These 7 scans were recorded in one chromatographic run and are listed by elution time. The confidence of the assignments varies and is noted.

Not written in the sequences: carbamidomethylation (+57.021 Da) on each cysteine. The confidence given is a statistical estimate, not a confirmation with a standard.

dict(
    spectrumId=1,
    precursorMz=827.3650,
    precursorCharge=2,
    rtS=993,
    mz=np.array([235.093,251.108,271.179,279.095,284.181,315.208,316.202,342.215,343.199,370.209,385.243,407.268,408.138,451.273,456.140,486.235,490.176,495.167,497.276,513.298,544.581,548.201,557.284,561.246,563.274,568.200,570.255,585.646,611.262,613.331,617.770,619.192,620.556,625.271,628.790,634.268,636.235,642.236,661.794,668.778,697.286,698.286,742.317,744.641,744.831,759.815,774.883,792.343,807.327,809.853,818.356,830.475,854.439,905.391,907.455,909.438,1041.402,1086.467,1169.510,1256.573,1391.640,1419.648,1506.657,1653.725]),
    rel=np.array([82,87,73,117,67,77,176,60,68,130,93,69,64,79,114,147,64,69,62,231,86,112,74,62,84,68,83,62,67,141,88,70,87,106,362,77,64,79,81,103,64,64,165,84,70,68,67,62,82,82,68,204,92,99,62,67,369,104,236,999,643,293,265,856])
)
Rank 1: AVAQDKPGSASEDYSE, probability 99%
PTMs: none
Calculated mass: 1652.7166 Da
Peak annotations:
235.093: y2
642.236: y5
1041.402: y10
1169.510: y11
742.317: y14++
370.209: b4
613.331: b6
854.439: b9
1256.573: b13
628.790: b13++
1419.648: b14
1506.657: b15
495.167: y4-H2O
698.286: y13-NH3++
907.455: b10-H2O
744.831: b15-H2O++
342.215: a4
1391.640: a14
818.356: precursor-H2O++
1653.725: precursor
408.138: int(EDY)

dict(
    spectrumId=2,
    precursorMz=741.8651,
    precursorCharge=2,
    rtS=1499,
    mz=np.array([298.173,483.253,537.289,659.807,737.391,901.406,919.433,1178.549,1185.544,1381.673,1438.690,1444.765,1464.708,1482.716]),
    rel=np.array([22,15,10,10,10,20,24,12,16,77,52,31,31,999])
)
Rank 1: TPVQGVALDTSASAK plus a potassium ion in place of a proton (+37.956 Da), site not determined, probability 40%; or other, probability 60%
Peak annotations:
901.406: y9
1185.544: y12
1381.673: y14
298.173: b3
483.253: b5
919.433: b9
1178.549: b12
1482.716: precursor

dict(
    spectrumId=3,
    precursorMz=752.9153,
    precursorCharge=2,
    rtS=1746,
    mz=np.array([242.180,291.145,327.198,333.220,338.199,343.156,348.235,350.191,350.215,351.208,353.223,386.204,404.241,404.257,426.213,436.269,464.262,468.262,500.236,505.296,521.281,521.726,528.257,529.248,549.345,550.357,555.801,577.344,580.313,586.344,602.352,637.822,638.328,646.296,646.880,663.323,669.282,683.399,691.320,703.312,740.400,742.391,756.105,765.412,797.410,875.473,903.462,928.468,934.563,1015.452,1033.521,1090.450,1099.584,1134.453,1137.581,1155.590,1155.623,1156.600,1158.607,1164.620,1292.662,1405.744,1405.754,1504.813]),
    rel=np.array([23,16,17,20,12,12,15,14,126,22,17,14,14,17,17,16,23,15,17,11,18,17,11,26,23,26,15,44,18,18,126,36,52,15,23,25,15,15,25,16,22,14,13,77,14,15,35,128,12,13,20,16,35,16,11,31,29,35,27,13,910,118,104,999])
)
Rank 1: VIHGGLYYPTGSLK, probability 99%
PTMs: none
Calculated mass: 1503.8086 Da
Peak annotations:
404.257: y4
505.296: y5
602.352: y6
765.412: y7
928.468: y8
521.281: y9++
1155.590: y11
1292.662: y12
1405.744: y13
350.215: b3
464.262: b5
577.344: b6
740.400: b7
903.462: b8
1158.607: b11
1137.581: y11-H2O
637.822: y12-H2O++
638.328: y12-NH3++
549.345: a6
875.473: a8
1504.813: precursor
1156.600: y11 isotope

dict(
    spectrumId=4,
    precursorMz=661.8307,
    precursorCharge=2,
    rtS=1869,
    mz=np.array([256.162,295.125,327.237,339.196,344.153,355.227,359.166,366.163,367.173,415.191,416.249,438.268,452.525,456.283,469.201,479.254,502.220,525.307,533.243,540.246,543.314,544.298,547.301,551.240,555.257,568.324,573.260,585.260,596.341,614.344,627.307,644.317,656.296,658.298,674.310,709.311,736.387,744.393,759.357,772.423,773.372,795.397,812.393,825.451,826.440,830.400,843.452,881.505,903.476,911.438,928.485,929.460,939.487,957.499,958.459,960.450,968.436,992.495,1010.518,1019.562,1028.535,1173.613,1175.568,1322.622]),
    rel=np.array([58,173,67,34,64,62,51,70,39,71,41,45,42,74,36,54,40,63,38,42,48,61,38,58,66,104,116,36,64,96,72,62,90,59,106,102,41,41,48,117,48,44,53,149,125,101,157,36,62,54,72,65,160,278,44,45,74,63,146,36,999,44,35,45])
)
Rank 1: VVGVTSAGTANAFE, probability 99%
PTMs: none
Calculated mass: 1321.6514 Da
Peak annotations:
295.125: y2
366.163: y3
551.240: y5
709.311: y7
968.436: y10
256.162: b3
355.227: b4
456.283: b5
543.314: b6
614.344: b7
772.423: b9
843.452: b10
957.499: b11
1028.535: b12
533.243: y5-H2O
438.268: b5-H2O
525.307: b6-H2O
596.341: b7-H2O
825.451: b10-H2O
939.487: b11-H2O
1010.518: b12-H2O
327.237: a4
344.153: int(GTAN)

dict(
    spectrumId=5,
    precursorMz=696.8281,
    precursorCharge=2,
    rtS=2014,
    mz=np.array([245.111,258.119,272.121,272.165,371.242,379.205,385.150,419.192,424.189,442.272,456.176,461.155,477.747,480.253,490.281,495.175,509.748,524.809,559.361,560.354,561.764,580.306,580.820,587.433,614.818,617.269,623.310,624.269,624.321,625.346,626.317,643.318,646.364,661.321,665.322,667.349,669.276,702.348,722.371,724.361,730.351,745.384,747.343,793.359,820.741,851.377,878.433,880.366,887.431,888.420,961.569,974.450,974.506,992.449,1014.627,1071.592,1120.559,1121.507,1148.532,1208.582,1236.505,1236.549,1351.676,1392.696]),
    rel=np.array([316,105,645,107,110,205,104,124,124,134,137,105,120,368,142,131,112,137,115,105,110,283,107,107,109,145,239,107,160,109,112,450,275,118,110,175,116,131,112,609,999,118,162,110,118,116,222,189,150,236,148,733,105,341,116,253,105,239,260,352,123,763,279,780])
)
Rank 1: GVDFSYTQHLPE, probability 99%
PTMs: none
Calculated mass: 1391.6357 Da
Peak annotations:
245.111: y2
623.310: y5
724.361: y6
887.431: y7
974.450: y8
1121.507: y9
1236.549: y10
272.121: b3
419.192: b4
669.276: b6
1148.532: b10
880.366: b8-H2O
379.205: int(QHL)
480.253: int(TQHL)

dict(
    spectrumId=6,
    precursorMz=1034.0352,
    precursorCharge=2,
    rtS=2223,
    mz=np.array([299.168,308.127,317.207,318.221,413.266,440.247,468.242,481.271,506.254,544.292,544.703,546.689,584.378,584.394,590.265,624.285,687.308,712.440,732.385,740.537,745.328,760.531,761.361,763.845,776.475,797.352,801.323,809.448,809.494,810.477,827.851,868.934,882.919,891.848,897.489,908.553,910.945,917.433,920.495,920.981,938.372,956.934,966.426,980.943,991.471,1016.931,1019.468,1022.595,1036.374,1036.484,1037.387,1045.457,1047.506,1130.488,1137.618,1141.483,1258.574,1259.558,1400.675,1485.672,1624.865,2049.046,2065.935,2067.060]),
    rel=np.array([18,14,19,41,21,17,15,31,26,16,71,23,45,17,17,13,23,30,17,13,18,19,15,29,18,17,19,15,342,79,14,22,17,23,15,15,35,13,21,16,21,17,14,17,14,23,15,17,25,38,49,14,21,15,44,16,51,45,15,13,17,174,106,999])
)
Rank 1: VQALCGDSVDNVPGAPGIGIK, probability 90%
PTMs: only the fixed ones
Calculated mass: 2066.0466 Da
Peak annotations:
584.378: y6
712.440: y8
809.494: y9
908.553: y10
1022.595: y11
1137.618: y12
299.168: b3
1045.457: b10
1258.574: b12
1141.483: b11-H2O

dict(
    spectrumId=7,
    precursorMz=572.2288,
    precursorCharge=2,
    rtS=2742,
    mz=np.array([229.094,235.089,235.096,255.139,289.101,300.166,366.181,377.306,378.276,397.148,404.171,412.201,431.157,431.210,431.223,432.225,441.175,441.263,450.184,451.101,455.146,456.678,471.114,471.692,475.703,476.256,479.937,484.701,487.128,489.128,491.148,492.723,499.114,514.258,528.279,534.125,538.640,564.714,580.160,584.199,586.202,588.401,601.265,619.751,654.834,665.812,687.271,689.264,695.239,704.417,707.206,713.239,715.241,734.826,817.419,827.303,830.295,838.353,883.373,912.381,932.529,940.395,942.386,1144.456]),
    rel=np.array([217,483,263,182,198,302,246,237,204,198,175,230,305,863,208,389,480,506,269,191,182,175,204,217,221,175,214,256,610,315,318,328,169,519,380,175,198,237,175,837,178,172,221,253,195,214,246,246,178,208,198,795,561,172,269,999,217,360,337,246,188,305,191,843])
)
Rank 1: TTLDESMMSE, probability 40%; or other, probability 60%
Peak annotations:
235.089: y2
584.199: y5
713.239: y6
431.210: b4
695.239: y6-H2O

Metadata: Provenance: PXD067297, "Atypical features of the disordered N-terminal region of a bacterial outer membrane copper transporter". Sample: Caulobacter vibrioides NA1000. Recorded for this sample: strain: NA1000; medium: PYE. The protease used was trypsin. Which instrument? timsTOF Pro.